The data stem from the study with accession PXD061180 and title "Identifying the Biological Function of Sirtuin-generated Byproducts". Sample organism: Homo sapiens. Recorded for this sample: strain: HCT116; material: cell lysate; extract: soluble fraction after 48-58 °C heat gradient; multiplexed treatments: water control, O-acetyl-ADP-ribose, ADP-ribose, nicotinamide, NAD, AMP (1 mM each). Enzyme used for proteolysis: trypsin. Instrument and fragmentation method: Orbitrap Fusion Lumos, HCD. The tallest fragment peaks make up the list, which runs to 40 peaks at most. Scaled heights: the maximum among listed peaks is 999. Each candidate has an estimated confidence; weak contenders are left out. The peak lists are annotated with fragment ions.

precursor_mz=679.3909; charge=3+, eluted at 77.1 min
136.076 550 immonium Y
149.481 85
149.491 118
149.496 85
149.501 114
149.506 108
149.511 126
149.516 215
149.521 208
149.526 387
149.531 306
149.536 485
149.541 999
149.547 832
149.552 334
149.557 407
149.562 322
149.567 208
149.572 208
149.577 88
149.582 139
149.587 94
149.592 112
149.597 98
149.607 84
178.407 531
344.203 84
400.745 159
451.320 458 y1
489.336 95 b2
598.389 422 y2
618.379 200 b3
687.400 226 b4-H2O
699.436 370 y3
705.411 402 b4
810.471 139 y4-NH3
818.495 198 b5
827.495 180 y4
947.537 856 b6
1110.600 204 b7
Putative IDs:
1. [+304.2071]-ALESIEYVQTFK[+304.2071] (0.99)
Molecular formula: C82[13C]14H152N16[15N]4O27
Precursor error: +1.1 ppm
Bond coverage: 10 of 11
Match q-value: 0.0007
Species: Homo sapiens
Stretches of unproven order: A1-L2